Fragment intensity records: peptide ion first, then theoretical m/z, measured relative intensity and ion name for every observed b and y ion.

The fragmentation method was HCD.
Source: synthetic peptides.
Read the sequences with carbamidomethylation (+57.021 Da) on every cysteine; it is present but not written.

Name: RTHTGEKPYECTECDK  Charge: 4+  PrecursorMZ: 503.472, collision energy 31
812.291 / 1.000 = y6
652.261 / 0.988 = y5
395.215 / 0.982 = b3
600.294 / 0.808 = b10(2+)
758.308 / 0.737 = y12(2+)
147.113 / 0.616 = y1
551.213 / 0.541 = y4
422.170 / 0.536 = y3
453.875 / 0.396 = b11(3+)
198.111 / 0.391 = b3(2+)
808.832 / 0.377 = y13(2+)
400.532 / 0.328 = b10(3+)
248.635 / 0.312 = b4(2+)
406.649 / 0.271 = y6(2+)
665.276 / 0.260 = y10(2+)
941.334 / 0.252 = y7
682.327 / 0.245 = b6
1201.450 / 0.241 = y9
405.714 / 0.234 = b7(2+)
795.354 / 0.202 = b13(2+)

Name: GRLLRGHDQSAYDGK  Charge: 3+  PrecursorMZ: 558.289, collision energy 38
735.366 / 1.000 = b13(2+)
147.113 / 1.000 = y1
204.134 / 0.973 = y2
453.257 / 0.922 = b8(2+)
596.321 / 0.305 = b11(2+)
560.802 / 0.244 = b10(2+)
677.852 / 0.219 = b12(2+)
763.877 / 0.156 = b14(2+)
319.161 / 0.147 = y3
517.286 / 0.112 = b9(2+)

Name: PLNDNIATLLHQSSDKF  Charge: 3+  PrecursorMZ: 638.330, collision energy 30
211.144 / 1.000 = b2
851.923 / 0.676 = y15(2+)
166.086 / 0.500 = y1
848.390 / 0.485 = y7
294.181 / 0.411 = y2
424.698 / 0.405 = y7(2+)
554.257 / 0.347 = b5
440.214 / 0.344 = b4
623.825 / 0.331 = y11(2+)
325.187 / 0.312 = b3
667.341 / 0.311 = b6
810.405 / 0.311 = b15(2+)
583.272 / 0.272 = y5
908.465 / 0.269 = y16(2+)
711.331 / 0.254 = y6
1246.643 / 0.244 = y11
1175.605 / 0.207 = y10
961.474 / 0.195 = y8
737.388 / 0.152 = y13(2+)
601.830 / 0.143 = b11(2+)
794.902 / 0.143 = y14(2+)
588.306 / 0.137 = y10(2+)
481.241 / 0.132 = y8(2+)
738.378 / 0.128 = b7
665.859 / 0.119 = b12(2+)
839.426 / 0.109 = b8
680.367 / 0.106 = y12(2+)
1074.558 / 0.101 = y9
409.208 / 0.087 = y3
496.240 / 0.082 = y4
874.452 / 0.082 = b16(2+)
537.783 / 0.071 = y9(2+)
952.510 / 0.064 = b9
1065.594 / 0.063 = b10
709.375 / 0.061 = b13(2+)
1359.727 / 0.028 = y12
752.891 / 0.027 = b14(2+)
1202.653 / 0.020 = b11

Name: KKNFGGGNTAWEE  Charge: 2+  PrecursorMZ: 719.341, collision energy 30
975.501 / 1.000 = b10
645.815 / 0.672 = b12(2+)
581.294 / 0.495 = b11(2+)
1161.580 / 0.430 = b11
463.182 / 0.304 = y3
488.254 / 0.259 = b10(2+)
277.103 / 0.250 = y2
904.464 / 0.149 = b9
148.060 / 0.139 = y1
803.416 / 0.128 = b8
257.197 / 0.093 = b2
518.309 / 0.090 = b4
575.330 / 0.073 = b5
371.240 / 0.071 = b3
452.735 / 0.058 = b9(2+)
534.219 / 0.041 = y4
1290.623 / 0.040 = b12
689.373 / 0.035 = b7
920.374 / 0.028 = y9
1309.581 / 0.015 = y12
402.212 / 0.012 = b8(2+)

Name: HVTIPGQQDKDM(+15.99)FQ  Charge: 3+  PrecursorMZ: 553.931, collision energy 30
451.266 / 1.000 = b4
147.076 / 0.891 = y1
237.135 / 0.612 = b2
338.182 / 0.261 = b3
683.825 / 0.234 = b12(2+)
294.145 / 0.218 = y2
610.307 / 0.218 = b11(2+)
799.329 / 0.183 = y6
605.341 / 0.182 = b6
927.388 / 0.118 = y7
733.399 / 0.095 = b7
274.663 / 0.085 = b5(2+)
303.174 / 0.065 = b6(2+)
367.203 / 0.047 = b7(2+)
605.264 / 0.042 = y10(2+)
757.359 / 0.041 = b13(2+)
1112.468 / 0.027 = y9
976.485 / 0.025 = b9
548.319 / 0.020 = b5
431.233 / 0.019 = b8(2+)
441.180 / 0.018 = y3
464.197 / 0.010 = y7(2+)
556.737 / 0.008 = y9(2+)

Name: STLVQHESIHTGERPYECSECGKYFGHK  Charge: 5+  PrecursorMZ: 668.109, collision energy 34
189.087 / 1.000 = b2
147.113 / 0.774 = y1
651.325 / 0.591 = y5
302.171 / 0.394 = b3
488.262 / 0.386 = y4
781.341 / 0.338 = y19(3+)
996.472 / 0.279 = y8
836.441 / 0.263 = y7
498.740 / 0.254 = y8(2+)
341.193 / 0.234 = y3
891.060 / 0.229 = y22(3+)
882.432 / 0.193 = b8
1052.454 / 0.187 = y17(2+)
979.433 / 0.172 = y24(3+)
735.654 / 0.163 = y18(3+)
779.420 / 0.158 = y6
401.239 / 0.147 = b4
1102.978 / 0.139 = y18(2+)
936.747 / 0.137 = y23(3+)
563.261 / 0.135 = y9(2+)
666.357 / 0.105 = b6
795.400 / 0.100 = b7
848.046 / 0.099 = y21(3+)
686.792 / 0.080 = y11(2+)
606.777 / 0.062 = y10(2+)

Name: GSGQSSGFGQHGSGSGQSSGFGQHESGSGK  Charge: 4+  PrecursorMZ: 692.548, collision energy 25
688.285 / 1.000 = b16(2+)
813.350 / 0.715 = y26(3+)
784.339 / 0.667 = y25(3+)
755.329 / 0.428 = y24(3+)
687.299 / 0.229 = y22(3+)
145.061 / 0.180 = b2
330.141 / 0.172 = b4
875.043 / 0.141 = y28(3+)
417.173 / 0.122 = b5
869.375 / 0.116 = y19(2+)
736.321 / 0.091 = y23(3+)
625.605 / 0.060 = y20(3+)
807.334 / 0.052 = b26(3+)
632.781 / 0.049 = y13(2+)
778.324 / 0.045 = b25(3+)
504.205 / 0.040 = b6
797.348 / 0.035 = y17(2+)
589.265 / 0.035 = y12(2+)
435.220 / 0.033 = y5
202.082 / 0.032 = b3
701.321 / 0.031 = y7
545.749 / 0.029 = y11(2+)
616.258 / 0.029 = b14(2+)
443.704 / 0.029 = y9(2+)
725.321 / 0.028 = y15(2+)
886.401 / 0.027 = y9
856.036 / 0.026 = y27(3+)
351.164 / 0.025 = y7(2+)
564.262 / 0.025 = y6
517.239 / 0.024 = y10(2+)
937.904 / 0.018 = y20(2+)
668.291 / 0.018 = y21(3+)
708.295 / 0.017 = b8
544.231 / 0.016 = b12(2+)
768.837 / 0.015 = y16(2+)
696.811 / 0.015 = y14(2+)
840.864 / 0.014 = y18(2+)
204.134 / 0.014 = y2
587.747 / 0.014 = b13(2+)
515.720 / 0.013 = b11(2+)
561.226 / 0.012 = b7
348.188 / 0.012 = y4
1030.434 / 0.012 = b11
1030.444 / 0.012 = y22(2+)
1090.491 / 0.011 = y11
147.113 / 0.011 = y1
659.774 / 0.009 = b15(2+)
829.380 / 0.009 = y8
735.309 / 0.008 = b24(3+)
1177.523 / 0.007 = y12
1264.555 / 0.007 = y13
752.314 / 0.007 = b17(2+)
291.166 / 0.006 = y3
826.341 / 0.006 = b27(3+)
579.919 / 0.006 = y19(3+)
1033.470 / 0.006 = y10
1174.487 / 0.005 = b13
1176.005 / 0.005 = y25(2+)
393.179 / 0.005 = y12(3+)
531.901 / 0.004 = y17(3+)
512.894 / 0.003 = y16(3+)
464.876 / 0.003 = y14(3+)

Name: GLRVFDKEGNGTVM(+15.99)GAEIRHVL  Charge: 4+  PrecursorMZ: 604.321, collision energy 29
728.704 / 1.000 = b20(3+)
688.378 / 0.475 = b6
687.362 / 0.339 = b13(2+)
766.457 / 0.322 = y6
473.261 / 0.300 = b8(2+)
894.516 / 0.292 = y8
683.018 / 0.259 = b19(3+)
735.380 / 0.226 = y14(2+)
637.414 / 0.224 = y5
132.102 / 0.196 = y1
231.170 / 0.186 = y2
521.279 / 0.176 = y9(2+)
576.302 / 0.164 = y16(3+)
789.391 / 0.158 = b15(2+)
816.473 / 0.153 = b7
524.330 / 0.152 = y4
573.351 / 0.143 = b5
570.813 / 0.133 = y10(2+)
501.772 / 0.127 = b9(2+)
319.211 / 0.124 = y5(2+)
649.848 / 0.113 = y12(2+)
447.761 / 0.113 = y8(2+)
587.304 / 0.094 = b11(2+)
637.828 / 0.091 = b12(2+)
327.214 / 0.086 = b3
507.589 / 0.083 = b14(3+)
837.494 / 0.078 = y7
426.282 / 0.074 = b4
558.793 / 0.065 = b10(2+)
889.431 / 0.063 = b17(2+)
171.113 / 0.058 = b2
1041.551 / 0.056 = y9
1024.023 / 0.052 = b19(2+)
368.229 / 0.043 = y3
408.740 / 0.037 = b7(2+)
383.732 / 0.035 = y6(2+)

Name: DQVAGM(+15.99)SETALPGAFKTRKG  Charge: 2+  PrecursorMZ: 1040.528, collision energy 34
961.558 / 1.000 = y9
244.093 / 0.586 = b2
343.161 / 0.229 = b3
1462.801 / 0.219 = y14
1145.679 / 0.184 = y11
1246.727 / 0.165 = y12
1074.642 / 0.149 = y10
461.283 / 0.081 = y4
1375.769 / 0.070 = y13
736.446 / 0.068 = y6
589.378 / 0.063 = y5
864.505 / 0.057 = y8

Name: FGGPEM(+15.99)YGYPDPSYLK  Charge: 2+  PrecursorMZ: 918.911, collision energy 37
607.345 / 1.000 = y5
819.425 / 0.262 = y7
147.113 / 0.190 = y1
260.197 / 0.178 = y2
423.260 / 0.111 = y3
1039.510 / 0.085 = y9
510.292 / 0.084 = y4
1202.573 / 0.077 = y10
982.488 / 0.064 = y8
205.097 / 0.056 = b2
262.119 / 0.028 = b3
635.249 / 0.021 = b6
722.372 / 0.020 = y6

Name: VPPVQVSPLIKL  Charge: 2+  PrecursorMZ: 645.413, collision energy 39
260.197 / 1.000 = y2
197.128 / 0.661 = b2
521.308 / 0.448 = b5
583.418 / 0.395 = y5
1093.698 / 0.350 = y10
294.181 / 0.262 = b3
595.879 / 0.224 = y11(2+)
670.450 / 0.162 = y6
373.281 / 0.149 = y3
897.577 / 0.097 = y8
620.377 / 0.086 = b6
769.518 / 0.067 = y7
393.250 / 0.067 = b4
996.645 / 0.053 = y9
707.409 / 0.051 = b7
917.545 / 0.049 = b9
547.353 / 0.042 = y10(2+)
1190.751 / 0.029 = y11
486.365 / 0.020 = y4
1030.630 / 0.019 = b10
132.102 / 0.013 = y1
804.461 / 0.006 = b8

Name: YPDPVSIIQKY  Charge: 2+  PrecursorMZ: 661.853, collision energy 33
947.556 / 1.000 = y8
580.322 / 0.685 = y10(2+)
310.176 / 0.631 = y2
376.150 / 0.615 = b3
474.282 / 0.468 = y8(2+)
751.435 / 0.450 = y6
772.388 / 0.375 = b7
1062.583 / 0.374 = y9
885.472 / 0.284 = b8
551.319 / 0.274 = y4
1013.530 / 0.230 = b9
261.123 / 0.205 = b2
438.235 / 0.180 = y3
182.081 / 0.176 = y1
572.271 / 0.167 = b5
659.304 / 0.108 = b6
1159.636 / 0.102 = y10
664.403 / 0.099 = y5
531.795 / 0.055 = y9(2+)
473.203 / 0.031 = b4
1141.625 / 0.023 = b10

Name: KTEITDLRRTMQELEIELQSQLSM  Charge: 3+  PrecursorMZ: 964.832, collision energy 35
1044.044 / 1.000 = b17(2+)
237.090 / 0.581 = y2
1100.586 / 0.513 = b18(2+)
1164.615 / 0.387 = b19(2+)
1272.160 / 0.346 = b21(2+)
922.980 / 0.340 = b15(2+)
150.058 / 0.337 = y1
979.522 / 0.205 = b16(2+)
1208.131 / 0.170 = b20(2+)
688.351 / 0.129 = b6
350.174 / 0.102 = y3
801.917 / 0.090 = b13(2+)
1328.702 / 0.056 = b22(2+)
858.459 / 0.053 = b14(2+)
1103.072 / 0.038 = y18(2+)
1382.696 / 0.027 = y23(2+)
565.265 / 0.026 = y5
230.150 / 0.024 = b2
1332.173 / 0.021 = y22(2+)
478.233 / 0.019 = y4
737.396 / 0.018 = b12(2+)
673.366 / 0.016 = b11(2+)
472.277 / 0.014 = b4
359.193 / 0.011 = b3